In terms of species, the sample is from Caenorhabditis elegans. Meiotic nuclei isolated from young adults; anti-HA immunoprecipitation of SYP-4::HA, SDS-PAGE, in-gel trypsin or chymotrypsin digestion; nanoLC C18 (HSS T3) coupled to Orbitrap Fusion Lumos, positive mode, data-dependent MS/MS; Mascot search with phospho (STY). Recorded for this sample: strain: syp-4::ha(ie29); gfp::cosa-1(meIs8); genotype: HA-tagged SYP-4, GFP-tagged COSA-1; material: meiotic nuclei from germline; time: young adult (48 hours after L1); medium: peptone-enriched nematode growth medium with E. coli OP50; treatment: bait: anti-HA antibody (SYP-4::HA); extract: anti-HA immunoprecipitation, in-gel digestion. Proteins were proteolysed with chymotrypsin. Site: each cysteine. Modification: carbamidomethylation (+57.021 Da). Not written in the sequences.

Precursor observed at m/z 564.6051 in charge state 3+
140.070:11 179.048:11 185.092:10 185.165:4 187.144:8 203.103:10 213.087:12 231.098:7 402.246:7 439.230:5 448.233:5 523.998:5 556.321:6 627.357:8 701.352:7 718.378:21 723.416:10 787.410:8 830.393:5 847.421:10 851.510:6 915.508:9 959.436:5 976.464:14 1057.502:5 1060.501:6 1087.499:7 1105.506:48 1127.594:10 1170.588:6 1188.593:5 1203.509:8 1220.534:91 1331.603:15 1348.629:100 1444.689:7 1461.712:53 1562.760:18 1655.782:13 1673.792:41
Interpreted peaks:
y(10) 1348.629
y(9) 1220.534
y(11) 1461.712
y(8) 1105.506
y(5) 718.378
y(12) 1562.760
y(10)-NH3 1331.603
y(7) 976.464
b(2)-H2O 213.087
y(1) 179.048
y(6) 847.421
a(2) 203.103
y(9)-NH3 1203.509
y(11)-NH3 1444.689
y(8)-H2O 1087.499
y(5)-NH3 701.352
b(2) 231.098
y(7)-NH3 959.436
y(3) 448.233
y(6)-NH3 830.393
Best hit: ETLKDEEENRRIC
Probability: 99%
Modifications: only the fixed ones
Matched intensity: 71%
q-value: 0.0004
Species: Caenorhabditis elegans
Termini: one end was not made by the enzyme